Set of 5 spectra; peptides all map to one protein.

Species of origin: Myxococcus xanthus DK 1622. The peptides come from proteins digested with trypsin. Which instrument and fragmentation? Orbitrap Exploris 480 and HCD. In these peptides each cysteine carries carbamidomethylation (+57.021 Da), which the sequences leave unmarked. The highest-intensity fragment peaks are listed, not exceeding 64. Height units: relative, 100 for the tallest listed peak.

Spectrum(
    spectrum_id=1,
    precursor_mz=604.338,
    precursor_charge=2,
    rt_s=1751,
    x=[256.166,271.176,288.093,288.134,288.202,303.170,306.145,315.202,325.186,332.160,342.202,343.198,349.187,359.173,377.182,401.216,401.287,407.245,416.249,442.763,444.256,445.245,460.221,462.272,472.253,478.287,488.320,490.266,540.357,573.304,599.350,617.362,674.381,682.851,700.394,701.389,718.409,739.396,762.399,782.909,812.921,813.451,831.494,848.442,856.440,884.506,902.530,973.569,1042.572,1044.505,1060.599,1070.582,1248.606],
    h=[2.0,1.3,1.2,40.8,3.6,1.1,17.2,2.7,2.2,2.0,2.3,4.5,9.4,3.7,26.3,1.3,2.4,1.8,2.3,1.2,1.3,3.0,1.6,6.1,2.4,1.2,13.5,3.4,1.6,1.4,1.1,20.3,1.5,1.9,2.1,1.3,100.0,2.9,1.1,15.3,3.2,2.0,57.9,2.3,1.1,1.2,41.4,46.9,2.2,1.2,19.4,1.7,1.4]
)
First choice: FSAAITESLLR
Estimated probability: 0.99
Runners-up: none
Fragment assignments: 256.166 [int. AAI] | 271.176 [y2-NH3] | 288.134 [b3-H2O] | 288.202 [y2] | 306.145 [b3] | 343.198 [int. SAAI] | 349.187 [a4] | 359.173 [b4-H2O] | 377.182 [b4] | 401.287 [y3] | 407.245 [y7-H2O++] | 416.249 [y7++] | 442.763 [y8-H2O++] | 462.272 [a5] | 472.253 [b5-H2O] | 478.287 [y9-H2O++] | 488.320 [y4] | 490.266 [b5] | 573.304 [b6-H2O] | 599.350 [y5-H2O] | 617.362 [y5] | 700.394 [y6-H2O] | 701.389 [y6-NH3] | 718.409 [y6] | 831.494 [y7] | 902.530 [y8] | 973.569 [y9] | 1060.599 [y10]

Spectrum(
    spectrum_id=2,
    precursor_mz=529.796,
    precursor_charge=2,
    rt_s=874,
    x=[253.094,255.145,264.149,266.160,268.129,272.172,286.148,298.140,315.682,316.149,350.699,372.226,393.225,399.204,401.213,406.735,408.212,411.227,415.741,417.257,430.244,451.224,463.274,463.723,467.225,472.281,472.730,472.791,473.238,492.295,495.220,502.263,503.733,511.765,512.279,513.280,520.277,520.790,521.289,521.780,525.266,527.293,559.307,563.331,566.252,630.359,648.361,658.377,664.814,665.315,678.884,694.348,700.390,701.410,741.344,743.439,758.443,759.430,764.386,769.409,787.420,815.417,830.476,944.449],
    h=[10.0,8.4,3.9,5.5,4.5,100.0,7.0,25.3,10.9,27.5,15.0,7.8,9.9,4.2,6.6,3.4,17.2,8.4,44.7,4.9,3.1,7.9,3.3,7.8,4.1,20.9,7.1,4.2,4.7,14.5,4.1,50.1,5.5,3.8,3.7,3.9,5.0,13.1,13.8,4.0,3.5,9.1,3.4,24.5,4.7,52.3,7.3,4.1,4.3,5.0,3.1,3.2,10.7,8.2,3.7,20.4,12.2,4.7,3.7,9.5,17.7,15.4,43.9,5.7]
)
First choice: DLSLKTEPR
Estimated probability: 0.99
Runners-up: none
Fragment assignments: 255.145 [y2-NH3] | 272.172 [y2] | 298.140 [b3-H2O] | 315.682 [y5++] | 316.149 [b3] | 372.226 [y6++] | 401.213 [y3] | 406.735 [y7-H2O++] | 411.227 [b4-H2O] | 415.741 [y7++] | 463.274 [y8-H2O++] | 472.281 [y8++] | 502.263 [y4] | 520.790 [prec-H2O++] | 521.289 [prec-NH3++] | 630.359 [y5] | 658.377 [b6] | 743.439 [y6] | 759.430 [a7] | 769.409 [b7-H2O] | 787.420 [b7] | 830.476 [y7]
Probable co-eluting peptide: LEDHAVFAR (2+, m/z 529.27): 393.225 [y3] | 492.295 [y4] | 495.220 [b4] | 563.331 [y5] | 700.390 [y6] | 815.417 [y7]

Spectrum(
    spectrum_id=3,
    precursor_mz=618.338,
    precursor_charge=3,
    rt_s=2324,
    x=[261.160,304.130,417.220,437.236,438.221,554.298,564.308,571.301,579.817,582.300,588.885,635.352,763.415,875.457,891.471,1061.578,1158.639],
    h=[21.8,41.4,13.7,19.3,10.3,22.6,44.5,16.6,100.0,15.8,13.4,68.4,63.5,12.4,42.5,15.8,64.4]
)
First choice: IFSSFIPGLQQAEFLR
Estimated probability: 0.99
Runners-up: none
Fragment assignments: 261.160 [b2] | 417.220 [b4-H2O] | 437.236 [y7-H2O++] | 554.298 [a5] | 564.308 [y4] | 571.301 [y10-NH3++] | 579.817 [y10++] | 582.300 [b5] | 635.352 [y5] | 763.415 [y6] | 891.471 [y7] | 1061.578 [y9] | 1158.639 [y10]

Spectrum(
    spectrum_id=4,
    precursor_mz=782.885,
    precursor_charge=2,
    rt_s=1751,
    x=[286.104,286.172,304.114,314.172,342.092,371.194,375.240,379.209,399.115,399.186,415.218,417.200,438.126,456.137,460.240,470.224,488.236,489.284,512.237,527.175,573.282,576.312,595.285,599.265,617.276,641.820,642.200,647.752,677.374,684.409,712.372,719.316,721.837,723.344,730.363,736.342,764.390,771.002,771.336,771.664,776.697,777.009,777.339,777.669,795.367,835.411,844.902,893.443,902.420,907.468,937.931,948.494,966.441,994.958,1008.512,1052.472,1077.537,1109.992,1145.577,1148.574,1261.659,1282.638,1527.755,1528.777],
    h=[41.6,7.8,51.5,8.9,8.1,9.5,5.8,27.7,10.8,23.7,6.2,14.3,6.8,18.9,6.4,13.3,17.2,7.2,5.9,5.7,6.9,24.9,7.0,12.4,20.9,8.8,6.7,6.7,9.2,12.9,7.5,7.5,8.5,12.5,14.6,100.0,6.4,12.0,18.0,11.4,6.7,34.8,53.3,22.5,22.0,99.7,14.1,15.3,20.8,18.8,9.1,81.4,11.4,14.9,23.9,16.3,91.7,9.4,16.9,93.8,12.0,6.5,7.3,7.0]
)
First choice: SDTLAELVCSNSLR
Estimated probability: 0.99
Runners-up: none
Fragment assignments: 286.104 [b3-H2O] | 304.114 [b3] | 314.172 [int. LAE] | 375.240 [y3] | 399.186 [b4-H2O] | 415.218 [int. TLAE] | 417.200 [b4] | 460.240 [a5] | 470.224 [b5-H2O] | 488.236 [b5] | 489.284 [y4] | 576.312 [y5] | 599.265 [b6-H2O] | 617.276 [b6] | 719.316 [y6-NH3] | 730.363 [b7] | 736.342 [y6] | 835.411 [y7] | 948.494 [y8] | 1077.537 [y9] | 1148.574 [y10] | 1261.659 [y11]

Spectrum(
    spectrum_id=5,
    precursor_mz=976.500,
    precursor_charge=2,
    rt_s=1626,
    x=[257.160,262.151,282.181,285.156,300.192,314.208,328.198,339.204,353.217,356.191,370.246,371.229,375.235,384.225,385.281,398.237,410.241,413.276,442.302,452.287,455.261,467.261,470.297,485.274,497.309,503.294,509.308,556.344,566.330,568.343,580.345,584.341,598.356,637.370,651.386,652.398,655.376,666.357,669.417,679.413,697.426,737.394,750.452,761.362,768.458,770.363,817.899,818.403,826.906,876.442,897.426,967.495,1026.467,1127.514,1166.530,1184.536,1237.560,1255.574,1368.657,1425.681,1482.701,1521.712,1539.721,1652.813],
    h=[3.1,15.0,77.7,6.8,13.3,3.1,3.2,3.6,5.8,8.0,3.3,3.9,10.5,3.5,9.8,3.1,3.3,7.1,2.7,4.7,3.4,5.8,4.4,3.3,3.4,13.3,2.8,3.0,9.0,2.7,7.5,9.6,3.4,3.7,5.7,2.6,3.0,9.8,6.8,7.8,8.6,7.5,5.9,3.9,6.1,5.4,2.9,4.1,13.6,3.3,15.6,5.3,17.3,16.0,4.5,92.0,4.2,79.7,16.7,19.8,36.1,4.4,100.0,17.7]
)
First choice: VTVIGGGLAGTECAYQLSR
Estimated probability: 0.99
Runners-up: none
Fragment assignments: 262.151 [y2] | 282.181 [b3-H2O] | 285.156 [int. IGGG] | 300.192 [b3] | 314.208 [int. TVI] | 371.229 [int. TVIG] | 375.235 [y3] | 385.281 [a4] | 413.276 [b4] | 442.302 [a5] | 452.287 [b5-H2O] | 470.297 [b5] | 503.294 [y4] | 509.308 [b6-H2O] | 556.344 [a7] | 566.330 [b7-H2O] | 584.341 [b7] | 666.357 [y5] | 679.413 [b8-H2O] | 697.426 [b8] | 737.394 [y6] | 750.452 [b9-H2O] | 761.362 [y15-H2O++] | 768.458 [b9] | 770.363 [y15++] | 817.899 [y16-H2O++] | 818.403 [y16-H2O++ iso1] | 826.906 [y16++] | 876.442 [y17++] | 897.426 [y7] | 967.495 [prec-H2O++] | 1026.467 [y8] | 1127.514 [y9] | 1166.530 [y10-H2O] | 1184.536 [y10] | 1237.560 [y11-H2O] | 1255.574 [y11] | 1368.657 [y12] | 1425.681 [y13] | 1482.701 [y14] | 1521.712 [y15-H2O] | 1539.721 [y15] | 1652.813 [y16]

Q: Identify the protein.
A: Methylenetetrahydrofolate--tRNA-(uracil-5-)-methyltransferase TrmFO (trmFO, Q9S449).

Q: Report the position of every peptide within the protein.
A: VTVIGGGLAGTECAYQLSR (8-26), SDTLAELVCSNSLR (47-60), FSAAITESLLR (104-114), IFSSFIPGLQQAEFLR (295-310), DLSLKTEPR (329-337).

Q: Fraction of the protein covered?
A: The peptides include 69 of the 457 residues of the protein (15%).